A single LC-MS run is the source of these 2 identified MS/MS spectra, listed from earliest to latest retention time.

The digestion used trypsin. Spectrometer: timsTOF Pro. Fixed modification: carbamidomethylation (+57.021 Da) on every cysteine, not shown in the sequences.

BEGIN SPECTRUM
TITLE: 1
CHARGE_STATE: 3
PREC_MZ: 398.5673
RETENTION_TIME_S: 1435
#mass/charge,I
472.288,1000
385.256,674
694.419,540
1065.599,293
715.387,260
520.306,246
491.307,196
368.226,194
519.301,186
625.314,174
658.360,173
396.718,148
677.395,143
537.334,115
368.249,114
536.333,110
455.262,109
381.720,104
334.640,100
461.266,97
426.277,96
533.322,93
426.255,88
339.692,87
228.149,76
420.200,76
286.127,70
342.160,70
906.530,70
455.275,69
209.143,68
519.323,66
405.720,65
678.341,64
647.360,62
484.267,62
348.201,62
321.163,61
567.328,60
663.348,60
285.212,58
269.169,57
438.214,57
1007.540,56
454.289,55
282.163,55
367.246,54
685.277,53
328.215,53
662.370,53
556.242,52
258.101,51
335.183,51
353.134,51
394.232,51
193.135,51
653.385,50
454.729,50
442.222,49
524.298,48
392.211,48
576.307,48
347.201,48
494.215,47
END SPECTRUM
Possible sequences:
  KRPPGWSPLR, 85%
Molecular formula: C55H88N18O12; Calculated mass: 1192.6829 Da; Cleavages seen: 5 of 9
What each peak is: 193.135 y3^2, 367.246 y3-H2O, 368.226 y3-NH3, 385.256 y3, 396.718 b7-NH3^2, 438.214 PPGW internal, 455.262 y4-NH3, 472.288 y4, 519.301 b5-NH3, 524.298 y9-H2O^2, 536.333 b5, 658.360 y5, 715.387 y6, 1065.599 y9

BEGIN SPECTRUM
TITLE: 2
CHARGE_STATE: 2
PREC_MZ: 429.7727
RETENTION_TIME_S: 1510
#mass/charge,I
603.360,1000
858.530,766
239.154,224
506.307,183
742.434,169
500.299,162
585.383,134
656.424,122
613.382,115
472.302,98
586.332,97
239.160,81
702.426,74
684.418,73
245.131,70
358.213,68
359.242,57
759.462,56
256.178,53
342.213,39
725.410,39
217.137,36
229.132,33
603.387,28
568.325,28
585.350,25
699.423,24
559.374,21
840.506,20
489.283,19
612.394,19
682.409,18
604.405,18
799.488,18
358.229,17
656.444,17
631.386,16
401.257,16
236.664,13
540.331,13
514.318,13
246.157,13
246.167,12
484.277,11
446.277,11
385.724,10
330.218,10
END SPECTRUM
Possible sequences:
  VRMLIAR, 95%
Molecular formula: C37H71N13O8S; Calculated mass: 857.5269 Da; Cleavages seen: 6 of 6
What each peak is: 217.137 ML-CO internal, 229.132 y2-NH3, 236.664 y4^2, 239.154 b2-NH3, 245.131 ML internal, 246.157 y2, 256.178 b2, 342.213 y3-NH3, 358.213 MLI internal, 359.242 y3, 472.302 a4, 500.299 b4, 514.318 RMLI internal, 586.332 y5-NH3, 603.360 y5, 613.382 b5, 656.424 a6, 684.418 b6, 742.434 y6-NH3, 759.462 y6, 858.530 precursor